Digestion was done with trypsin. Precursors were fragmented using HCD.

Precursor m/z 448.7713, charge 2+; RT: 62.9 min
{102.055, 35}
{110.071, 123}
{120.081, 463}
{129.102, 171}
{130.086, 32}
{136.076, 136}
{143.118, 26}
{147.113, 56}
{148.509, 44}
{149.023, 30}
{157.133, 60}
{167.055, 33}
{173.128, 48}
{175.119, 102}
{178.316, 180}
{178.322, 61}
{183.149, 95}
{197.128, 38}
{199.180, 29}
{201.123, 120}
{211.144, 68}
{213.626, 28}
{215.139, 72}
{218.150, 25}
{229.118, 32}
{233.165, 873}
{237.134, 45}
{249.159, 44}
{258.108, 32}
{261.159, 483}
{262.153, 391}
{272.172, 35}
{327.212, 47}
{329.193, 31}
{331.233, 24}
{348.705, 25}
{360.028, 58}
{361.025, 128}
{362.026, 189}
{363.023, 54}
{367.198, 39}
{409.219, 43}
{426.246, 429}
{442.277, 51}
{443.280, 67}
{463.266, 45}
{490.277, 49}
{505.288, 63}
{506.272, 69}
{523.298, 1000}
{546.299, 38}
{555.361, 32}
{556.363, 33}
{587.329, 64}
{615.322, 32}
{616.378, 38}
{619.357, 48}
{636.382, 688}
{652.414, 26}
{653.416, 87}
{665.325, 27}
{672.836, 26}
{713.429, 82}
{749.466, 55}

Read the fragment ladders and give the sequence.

A neutral mass of 895.528 Da follows from the precursor at m/z 448.7713 with charge 2+.

y series from the C-terminal end, starting value H2O + H+ (19.018):
y1 175.119: +156.101 = R
y2 272.172: +97.053 = P
y3 329.193: +57.021 = G
y4 426.246: +97.053 = P
y5 523.298: +97.052 = P
y6 636.382: +113.084 = L/I
y7 749.466: +113.084 = L/I
What remains between the final y ion and the whole peptide (MH+)? 147.07 = F

It matches FILPPGPR, which is 895.528 Da by calculation. These steps cannot tell L from I.

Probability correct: 99%
Fragment ions: 175.119 is y1 +R, 272.172 is y2 +P, 329.193 is y3 +G, 426.246 is y4 +P, 213.626 is y4++, 523.298 is y5 +P, 262.153 is y5++, 636.382 is y6 +L, 749.466 is y7 +I, 261.159 is b2 +FI, 409.219 is y4-NH3, 506.272 is y5-NH3, 619.357 is y6-NH3, 233.165 is a2, 183.149 is int LP-CO, 211.144 is int LP, 120.081 is Imm-F